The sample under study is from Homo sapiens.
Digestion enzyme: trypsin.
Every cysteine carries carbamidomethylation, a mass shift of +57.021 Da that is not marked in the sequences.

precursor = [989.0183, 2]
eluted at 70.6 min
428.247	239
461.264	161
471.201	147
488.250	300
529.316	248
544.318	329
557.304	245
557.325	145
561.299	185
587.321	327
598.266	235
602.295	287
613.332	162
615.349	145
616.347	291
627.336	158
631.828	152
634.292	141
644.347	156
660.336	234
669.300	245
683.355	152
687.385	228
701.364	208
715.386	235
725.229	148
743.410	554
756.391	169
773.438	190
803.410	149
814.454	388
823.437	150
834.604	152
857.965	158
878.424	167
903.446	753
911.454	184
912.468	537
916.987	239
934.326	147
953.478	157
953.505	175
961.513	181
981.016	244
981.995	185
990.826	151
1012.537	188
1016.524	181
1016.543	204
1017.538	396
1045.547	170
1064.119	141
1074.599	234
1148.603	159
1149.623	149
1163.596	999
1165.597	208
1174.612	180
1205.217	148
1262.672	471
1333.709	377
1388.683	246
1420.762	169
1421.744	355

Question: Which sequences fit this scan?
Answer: LCLGLSAVFLCGAAANAIR
Match probability: 0.99

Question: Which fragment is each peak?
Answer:
- 529.316: a5
- 544.318: y5
- 557.304: b5
- 615.349: y6
- 616.347: a6
- 631.828: y12 2+
- 644.347: b6
- 687.385: a7
- 715.386: b7
- 743.410: y8
- 814.454: b8
- 903.446: y9
- 961.513: b9
- 1016.524: y10
- 1074.599: b10
- 1163.596: y11
- 1262.672: y12
- 1333.709: y13
- 1420.762: y14

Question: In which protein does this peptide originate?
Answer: ATP-binding cassette sub-family B member 10, mitochondrial (ABCB10, Q9NRK6), residues 214 to 232.

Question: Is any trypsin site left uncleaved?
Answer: Count: 0.

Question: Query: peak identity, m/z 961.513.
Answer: m/z 961.513 is labelled b9, which refers to the first 9 residues (LCLGLSAVF), charge 1+.

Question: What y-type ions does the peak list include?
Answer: y5, y6, y8, y9, y10, y11, y12, y13 and y14.